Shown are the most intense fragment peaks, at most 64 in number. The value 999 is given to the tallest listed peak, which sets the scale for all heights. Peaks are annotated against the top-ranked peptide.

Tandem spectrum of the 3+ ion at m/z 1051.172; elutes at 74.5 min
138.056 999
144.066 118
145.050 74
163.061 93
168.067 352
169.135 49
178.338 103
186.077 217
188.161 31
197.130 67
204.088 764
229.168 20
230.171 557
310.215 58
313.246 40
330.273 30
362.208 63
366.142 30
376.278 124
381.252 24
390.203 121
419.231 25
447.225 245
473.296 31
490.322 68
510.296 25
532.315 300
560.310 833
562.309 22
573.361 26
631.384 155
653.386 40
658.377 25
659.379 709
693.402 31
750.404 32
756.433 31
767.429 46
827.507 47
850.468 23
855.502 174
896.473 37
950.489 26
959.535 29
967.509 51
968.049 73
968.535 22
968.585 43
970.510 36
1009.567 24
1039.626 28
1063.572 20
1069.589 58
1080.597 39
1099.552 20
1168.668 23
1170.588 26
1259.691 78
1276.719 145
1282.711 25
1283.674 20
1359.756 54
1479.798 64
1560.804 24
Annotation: 376.28 = y1, 490.32 = y2, 653.39 = y3, 767.43 = y4, 896.47 = y5, 967.51 = y6, 1080.60 = y7, 1276.72 = y9, 390.20 = b1, 447.23 = b2, 560.31 = b3, 659.38 = b4, 756.43 = b5, 855.50 = b6, 968.59 = b7, 1039.63 = b8, 1168.67 = b9, 1282.71 = b10, 473.30 = y2-NH3, 750.40 = y4-NH3, 950.49 = y6-NH3, 1063.57 = y7-NH3, 1259.69 = y9-NH3, 362.21 = a1, 419.23 = a2, 532.32 = a3, 631.38 = a4, 827.51 = a6, 138.06 = oxonium HexNAc fragment, 144.07 = oxonium HexNAc fragment, 168.07 = oxonium HexNAc-2H2O, 186.08 = oxonium HexNAc-H2O, 204.09 = oxonium HexNAc, 366.14 = oxonium HexHexNAc, 968.05 = Y0++, 1069.59 = Y1++, 169.14 = internal-VP-CO, 197.13 = internal-VP, 310.22 = internal-LVP, 381.25 = internal-PVLA, 510.30 = internal-PVLAE, 230.17 = cleaved tag
Match: [TMT6plex]-C[Carbamidomethyl]GLVPVLAENYN[Glycan:HexNAc2Hex5]K[TMT6plex]
P(correct): 0.90
Modifications: a TMT 6/10/11-plex tag on the N-terminus, carbamidomethylation on C1, an N-glycan of composition HexNAc2Hex5 on N12 and a TMT 6/10/11-plex tag on K13; Formula: C127[13C]8H221N21[15N]2O59S; Explained intensity: 89%; Cleavages seen: 12 of 12; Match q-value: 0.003; From protein: Serotransferrin (TF, P02787); Residues: 421-433; Species: Homo sapiens; Precursor neutral mass: 3150.494 Da

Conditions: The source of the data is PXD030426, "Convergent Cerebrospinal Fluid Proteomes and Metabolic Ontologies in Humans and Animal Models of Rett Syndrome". Species listed for the study: Homo sapiens and Rattus norvegicus. Tissue lysed in 8 M urea Tris buffer with protease and phosphatase inhibitors, trypsin digested overnight, TMT labelled and pooled; analysed on Orbitrap Fusion Lumos. Protein digestion was performed with trypsin. Spectra were recorded on Orbitrap Fusion Lumos using HCD fragmentation.